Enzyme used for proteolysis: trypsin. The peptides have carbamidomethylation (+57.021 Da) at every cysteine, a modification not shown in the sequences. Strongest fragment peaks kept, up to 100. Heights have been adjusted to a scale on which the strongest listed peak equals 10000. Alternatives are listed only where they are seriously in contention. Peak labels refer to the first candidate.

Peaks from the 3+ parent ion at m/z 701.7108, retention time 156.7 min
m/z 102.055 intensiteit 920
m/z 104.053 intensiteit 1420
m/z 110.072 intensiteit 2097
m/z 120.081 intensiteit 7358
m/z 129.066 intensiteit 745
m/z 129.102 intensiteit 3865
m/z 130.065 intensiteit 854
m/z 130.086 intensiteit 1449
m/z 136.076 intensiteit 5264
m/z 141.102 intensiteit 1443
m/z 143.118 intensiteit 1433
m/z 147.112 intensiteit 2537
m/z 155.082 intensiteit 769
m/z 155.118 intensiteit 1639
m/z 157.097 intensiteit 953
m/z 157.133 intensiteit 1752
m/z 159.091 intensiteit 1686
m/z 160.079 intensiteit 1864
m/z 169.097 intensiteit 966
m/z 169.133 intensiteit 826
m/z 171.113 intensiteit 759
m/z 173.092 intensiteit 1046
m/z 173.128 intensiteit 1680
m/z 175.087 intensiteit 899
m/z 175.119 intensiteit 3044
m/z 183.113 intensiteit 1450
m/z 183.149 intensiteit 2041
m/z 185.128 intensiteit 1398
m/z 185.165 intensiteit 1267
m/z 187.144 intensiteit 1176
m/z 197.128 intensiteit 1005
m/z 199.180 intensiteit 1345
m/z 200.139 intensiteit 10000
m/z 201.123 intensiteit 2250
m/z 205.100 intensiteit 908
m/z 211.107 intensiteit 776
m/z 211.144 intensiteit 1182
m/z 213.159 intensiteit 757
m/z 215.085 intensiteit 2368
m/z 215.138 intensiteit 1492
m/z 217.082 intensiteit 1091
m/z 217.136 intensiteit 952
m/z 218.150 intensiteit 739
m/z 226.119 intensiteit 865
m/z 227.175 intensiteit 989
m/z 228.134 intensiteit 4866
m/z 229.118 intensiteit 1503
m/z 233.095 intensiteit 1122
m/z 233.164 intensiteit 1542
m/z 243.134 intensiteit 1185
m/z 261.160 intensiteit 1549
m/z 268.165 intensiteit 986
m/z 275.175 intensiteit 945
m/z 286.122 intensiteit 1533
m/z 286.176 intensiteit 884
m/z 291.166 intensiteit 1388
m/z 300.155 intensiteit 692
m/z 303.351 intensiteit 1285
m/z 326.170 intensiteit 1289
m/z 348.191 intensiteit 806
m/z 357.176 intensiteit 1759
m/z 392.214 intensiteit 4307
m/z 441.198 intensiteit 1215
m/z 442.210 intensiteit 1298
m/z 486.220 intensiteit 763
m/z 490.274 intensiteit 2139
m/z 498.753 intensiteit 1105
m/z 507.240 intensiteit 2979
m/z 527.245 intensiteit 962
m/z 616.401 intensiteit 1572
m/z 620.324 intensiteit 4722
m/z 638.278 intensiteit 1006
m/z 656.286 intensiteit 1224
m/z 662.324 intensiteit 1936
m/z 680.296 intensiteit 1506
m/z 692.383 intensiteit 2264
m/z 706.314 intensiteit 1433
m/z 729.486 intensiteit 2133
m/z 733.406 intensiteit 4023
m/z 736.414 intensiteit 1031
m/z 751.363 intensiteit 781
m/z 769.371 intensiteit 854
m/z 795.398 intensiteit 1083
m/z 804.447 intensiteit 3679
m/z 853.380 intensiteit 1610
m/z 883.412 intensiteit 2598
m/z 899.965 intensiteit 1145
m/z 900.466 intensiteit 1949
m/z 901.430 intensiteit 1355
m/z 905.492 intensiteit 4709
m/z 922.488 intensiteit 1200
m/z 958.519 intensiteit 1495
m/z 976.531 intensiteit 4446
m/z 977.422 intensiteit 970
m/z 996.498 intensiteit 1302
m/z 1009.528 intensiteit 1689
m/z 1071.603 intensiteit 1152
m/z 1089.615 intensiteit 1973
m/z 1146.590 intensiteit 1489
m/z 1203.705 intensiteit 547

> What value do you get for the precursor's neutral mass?
From (m/z − 1.00728) × 3 we get 2102.111 Da.

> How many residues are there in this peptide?
The peptide is 21 residues long.

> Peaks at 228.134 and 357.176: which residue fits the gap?
Difference 129.042, in line with glutamate (E) (residue mass 129.043).

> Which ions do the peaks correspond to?
y1 +K 147.112
y3 +GS 291.166
y4 +T 392.214
y5 +D 507.240
y6 +I 620.324
y7 +L 733.406
y8 +A 804.447
y9 +T 905.492
y10 +A 976.531
y11 +I 1089.615
b2 +NI 228.134
b3 +E 357.176
b4 +E 486.220
b9 901.430
y1-18 129.102
y1-17 130.086
y10-18 958.519
y11-18 1071.603
b2-17 211.107
b9-18 883.412
b10-18 996.498
a2 200.139
internal IAT-18 268.165
internal IAT 286.176
imm(E) 102.055

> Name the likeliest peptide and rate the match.
NIEEGGSLTIIATALIDTGSK
How sure: almost certain

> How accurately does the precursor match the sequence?
The theoretical m/z is 701.7108, which gives an error of -0.1 ppm.